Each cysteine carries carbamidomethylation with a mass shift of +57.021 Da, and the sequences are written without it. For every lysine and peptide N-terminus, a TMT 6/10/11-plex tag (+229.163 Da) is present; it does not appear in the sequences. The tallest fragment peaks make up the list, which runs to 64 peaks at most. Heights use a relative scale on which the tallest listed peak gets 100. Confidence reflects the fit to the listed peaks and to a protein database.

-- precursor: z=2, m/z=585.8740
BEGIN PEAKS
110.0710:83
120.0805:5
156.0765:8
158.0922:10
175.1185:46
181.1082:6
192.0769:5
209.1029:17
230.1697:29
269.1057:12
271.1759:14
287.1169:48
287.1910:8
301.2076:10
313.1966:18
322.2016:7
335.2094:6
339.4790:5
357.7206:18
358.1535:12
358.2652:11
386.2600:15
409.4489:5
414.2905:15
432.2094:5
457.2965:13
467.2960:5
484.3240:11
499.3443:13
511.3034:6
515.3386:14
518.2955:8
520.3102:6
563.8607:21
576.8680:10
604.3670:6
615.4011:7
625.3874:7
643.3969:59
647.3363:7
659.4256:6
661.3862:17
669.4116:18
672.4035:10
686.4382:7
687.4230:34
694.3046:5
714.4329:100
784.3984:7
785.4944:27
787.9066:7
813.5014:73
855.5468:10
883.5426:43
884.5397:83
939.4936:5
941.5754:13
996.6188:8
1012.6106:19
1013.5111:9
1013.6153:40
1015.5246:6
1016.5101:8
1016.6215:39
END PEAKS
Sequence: GVISTPVIR (confidence 0.99)
Modified residues: only the fixed ones
Formula: C50[13C]4H96N13[15N]O14
Explained intensity: 27%
Backbone bonds with an ion: 6 of 8
Protein match: Family with sequence similarity 120A (FAM120A, A0ABI7WZ86)
Protein's organism: Felis catus
Measured neutral mass: 1169.733 Da
Annotated peaks:
BEGIN PEAKS
110.0710:83 (n/a)
120.0805:5 (n/a)
156.0765:8 (n/a)
158.0922:10 (y1-NH3)
175.1185:46 (y1)
181.1082:6 (n/a)
192.0769:5 (n/a)
209.1029:17 (n/a)
230.1697:29 (whole tag)
269.1057:12 (n/a)
271.1759:14 (y2-NH3)
287.1169:48 (n/a)
287.1910:8 (b1)
301.2076:10 (n/a)
313.1966:18 (n/a)
322.2016:7 (n/a)
335.2094:6 (n/a)
339.4790:5 (n/a)
357.7206:18 (n/a)
358.1535:12 (n/a)
358.2652:11 (a2)
386.2600:15 (b2)
409.4489:5 (n/a)
414.2905:15 (n/a)
432.2094:5 (n/a)
457.2965:13 (n/a)
467.2960:5 (y4-NH3)
484.3240:11 (y4)
499.3443:13 (b3)
511.3034:6 (n/a)
515.3386:14 (n/a)
518.2955:8 (n/a)
520.3102:6 (n/a)
563.8607:21 (n/a)
576.8680:10 (prec-H2O++)
604.3670:6 (n/a)
615.4011:7 (n/a)
625.3874:7 (n/a)
643.3969:59 (n/a)
647.3363:7 (n/a)
659.4256:6 (a5)
661.3862:17 (n/a)
669.4116:18 (b5-H2O)
672.4035:10 (y6)
686.4382:7 (n/a)
687.4230:34 (b5)
694.3046:5 (n/a)
714.4329:100 (n/a)
784.3984:7 (n/a)
785.4944:27 (y7)
787.9066:7 (n/a)
813.5014:73 (n/a)
855.5468:10 (a7)
883.5426:43 (b7)
884.5397:83 (n/a)
939.4936:5 (n/a)
941.5754:13 (n/a)
996.6188:8 (b8)
1012.6106:19 (n/a)
1013.5111:9 (n/a)
1013.6153:40 (n/a)
1015.5246:6 (n/a)
1016.5101:8 (n/a)
1016.6215:39 (n/a)
END PEAKS

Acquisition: organism=Felis catus. The sample: material: kidney medulla. The peptides come from proteins digested with trypsin. What were the spectra measured on? Orbitrap Fusion Lumos.